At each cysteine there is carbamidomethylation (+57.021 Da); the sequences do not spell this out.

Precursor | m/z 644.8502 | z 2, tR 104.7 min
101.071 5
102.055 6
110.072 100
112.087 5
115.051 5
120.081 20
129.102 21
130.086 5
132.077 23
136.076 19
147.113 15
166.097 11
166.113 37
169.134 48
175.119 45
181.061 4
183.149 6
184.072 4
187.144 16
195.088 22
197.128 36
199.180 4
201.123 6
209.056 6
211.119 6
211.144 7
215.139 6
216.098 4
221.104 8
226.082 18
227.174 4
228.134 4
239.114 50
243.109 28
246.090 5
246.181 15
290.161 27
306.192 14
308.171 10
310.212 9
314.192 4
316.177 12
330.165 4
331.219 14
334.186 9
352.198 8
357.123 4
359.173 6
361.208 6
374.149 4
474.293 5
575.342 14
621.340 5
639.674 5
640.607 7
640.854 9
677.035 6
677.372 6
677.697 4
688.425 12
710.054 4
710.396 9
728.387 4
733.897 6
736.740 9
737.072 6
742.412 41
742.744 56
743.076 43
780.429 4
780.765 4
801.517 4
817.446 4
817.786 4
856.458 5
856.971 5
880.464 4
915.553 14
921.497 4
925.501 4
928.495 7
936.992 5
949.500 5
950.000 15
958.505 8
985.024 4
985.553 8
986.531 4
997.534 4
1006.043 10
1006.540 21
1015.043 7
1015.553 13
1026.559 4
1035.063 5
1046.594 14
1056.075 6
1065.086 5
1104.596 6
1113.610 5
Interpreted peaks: Q immonium at 101.071 | y1-H2O at 129.102 | y1-NH3 at 130.086 | y1 at 147.113 | b2-NH3 at 226.082 | b2 at 243.109 | y2 at 246.181 | b3-NH3 at 357.123 | y3 at 361.208 | b3 at 374.149 | y4 at 474.293 | y5 at 575.342 | y6 at 688.425 | y7 at 801.517 | y8 at 915.553 | b8 at 928.495 | y9 at 1046.594
Top hit: NQMNLLTLDVK
Assignment confidence: fairly high
Molecular formula: C55H97N15O18S | Calculated mass: 1287.6857 Da | Mass error: +0.1 ppm | Share of listed intensity explained: 16% | Bonds covered: 9 of 10 | Precursor neutral mass: 1287.686 Da | Order not shown by the fragments: N1-Q2

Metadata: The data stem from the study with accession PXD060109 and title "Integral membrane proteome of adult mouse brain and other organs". The sample analysed here came from Mus musculus. Recorded for this sample: genotype: wild type; material: kidney; extract: integral membrane fraction (carbonate-extracted); time: adult. The protease here was trypsin.